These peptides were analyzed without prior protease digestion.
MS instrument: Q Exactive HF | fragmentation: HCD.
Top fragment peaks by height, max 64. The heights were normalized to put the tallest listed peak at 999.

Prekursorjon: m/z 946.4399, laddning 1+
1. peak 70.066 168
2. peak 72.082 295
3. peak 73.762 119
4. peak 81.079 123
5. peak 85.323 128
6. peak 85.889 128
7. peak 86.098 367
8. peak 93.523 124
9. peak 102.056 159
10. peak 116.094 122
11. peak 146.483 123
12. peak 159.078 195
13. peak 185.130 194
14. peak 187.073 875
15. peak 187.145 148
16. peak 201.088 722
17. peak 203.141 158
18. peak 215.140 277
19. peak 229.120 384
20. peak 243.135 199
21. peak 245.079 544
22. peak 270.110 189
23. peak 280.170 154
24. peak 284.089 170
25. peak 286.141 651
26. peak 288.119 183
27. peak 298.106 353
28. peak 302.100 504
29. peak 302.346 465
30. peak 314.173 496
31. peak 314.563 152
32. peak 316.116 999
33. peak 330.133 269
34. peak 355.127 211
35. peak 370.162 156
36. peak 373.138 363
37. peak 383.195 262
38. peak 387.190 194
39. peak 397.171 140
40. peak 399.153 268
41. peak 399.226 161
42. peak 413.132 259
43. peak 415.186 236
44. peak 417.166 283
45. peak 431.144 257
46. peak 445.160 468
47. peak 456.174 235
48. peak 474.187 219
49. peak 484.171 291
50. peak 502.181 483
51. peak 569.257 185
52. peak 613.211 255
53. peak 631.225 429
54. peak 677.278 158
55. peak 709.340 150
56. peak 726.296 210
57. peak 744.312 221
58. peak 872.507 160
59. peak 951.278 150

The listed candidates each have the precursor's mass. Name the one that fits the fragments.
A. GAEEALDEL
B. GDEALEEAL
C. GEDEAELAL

Best fit: C
For the b and y ions, the match counts are 0 for A, 4 for B and 7 for C.

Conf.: 99%
Explained peaks: 316.12 = internal DEA, 187.07 = b_2, 302.10 = b_3, 314.17 = internal AEL, 502.18 = b_5, 445.16 = internal EDEA, 631.23 = b_6, 86.10 = immonium L/I, 298.11 = internal DEA-H2O, 484.17 = b_5-H2O, 330.13 = internal EAE, 413.13 = b_4-H2O, 431.14 = b_4, 613.21 = b_6-H2O, 744.31 = b_7, 474.19 = a_5, 726.30 = b_7-H2O, 159.08 = a_2, 185.13 = y_2-H2O, 102.06 = immonium E, 203.14 = y_2